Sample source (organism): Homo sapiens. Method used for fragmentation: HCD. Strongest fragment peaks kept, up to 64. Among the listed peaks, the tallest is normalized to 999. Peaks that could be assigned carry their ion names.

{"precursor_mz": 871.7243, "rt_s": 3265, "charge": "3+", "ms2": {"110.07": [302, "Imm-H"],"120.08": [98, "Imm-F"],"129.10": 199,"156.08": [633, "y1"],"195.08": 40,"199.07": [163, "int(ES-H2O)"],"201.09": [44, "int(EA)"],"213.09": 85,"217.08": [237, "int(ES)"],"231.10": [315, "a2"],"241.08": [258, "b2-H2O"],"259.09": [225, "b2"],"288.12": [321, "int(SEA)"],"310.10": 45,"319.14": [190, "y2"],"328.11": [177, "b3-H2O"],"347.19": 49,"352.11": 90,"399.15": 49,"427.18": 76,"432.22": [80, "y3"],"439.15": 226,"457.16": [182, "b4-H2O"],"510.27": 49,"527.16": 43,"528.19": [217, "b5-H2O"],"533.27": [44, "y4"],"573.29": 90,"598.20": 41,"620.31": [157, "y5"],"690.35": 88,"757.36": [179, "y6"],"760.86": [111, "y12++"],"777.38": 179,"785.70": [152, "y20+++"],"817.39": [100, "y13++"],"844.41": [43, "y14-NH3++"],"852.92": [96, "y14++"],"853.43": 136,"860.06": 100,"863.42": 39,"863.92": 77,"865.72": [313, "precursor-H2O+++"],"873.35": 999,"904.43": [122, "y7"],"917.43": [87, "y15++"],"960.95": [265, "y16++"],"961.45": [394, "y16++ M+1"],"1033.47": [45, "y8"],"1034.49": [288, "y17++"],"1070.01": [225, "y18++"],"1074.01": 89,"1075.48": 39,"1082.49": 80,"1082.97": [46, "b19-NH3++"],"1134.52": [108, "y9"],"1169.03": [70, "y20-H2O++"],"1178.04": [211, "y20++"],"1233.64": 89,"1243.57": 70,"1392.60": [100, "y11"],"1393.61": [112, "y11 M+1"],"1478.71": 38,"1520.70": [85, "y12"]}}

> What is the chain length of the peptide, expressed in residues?
Length: 22 residues.

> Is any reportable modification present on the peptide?
None.

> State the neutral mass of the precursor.
2612.151 Da, obtained as 3 × (m/z − 1.00728).

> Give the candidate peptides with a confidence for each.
{"EESEAFSEALKEETEFHSTLYH": "secure, 99%"}